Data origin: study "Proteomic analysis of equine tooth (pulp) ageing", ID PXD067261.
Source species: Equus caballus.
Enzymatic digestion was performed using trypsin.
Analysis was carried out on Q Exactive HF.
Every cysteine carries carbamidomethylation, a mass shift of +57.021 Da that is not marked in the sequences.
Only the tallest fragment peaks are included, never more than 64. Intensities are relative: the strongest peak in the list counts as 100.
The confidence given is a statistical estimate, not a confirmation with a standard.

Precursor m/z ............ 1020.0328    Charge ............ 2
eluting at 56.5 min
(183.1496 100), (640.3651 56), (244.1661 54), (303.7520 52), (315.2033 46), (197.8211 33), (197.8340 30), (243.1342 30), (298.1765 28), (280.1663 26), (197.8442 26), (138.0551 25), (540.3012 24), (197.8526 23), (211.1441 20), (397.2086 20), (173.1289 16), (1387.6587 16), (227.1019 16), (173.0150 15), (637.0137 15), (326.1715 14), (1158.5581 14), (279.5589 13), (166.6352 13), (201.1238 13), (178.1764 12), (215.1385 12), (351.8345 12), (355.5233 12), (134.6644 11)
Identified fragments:
  215.1385 a2
  243.1342 b2
  244.1661 y2
  298.1765 y3-NH3
  315.2033 y3
  326.1715 int. PEV
  397.2086 int. PEVA
  540.3012 b5
  640.3651 y6
  1158.5581 y11
Sequences that fit:
#1 EIPISLEVSQDSTPEVAPK - fairly high, 90%
Molecular formula: C89H147N21O33
Explained intensity: 37%
Backbone bonds with an ion: 6 of 18
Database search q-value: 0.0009
Protein: Synemin (SYNM, A0A9L0S1K2)
Taxon: Equus caballus
Precursor neutral mass: 2038.051 Da
Stretches of unproven order: E1-I2, P3-S5, L6-V8, S9-T13, P14-V16, P18-K19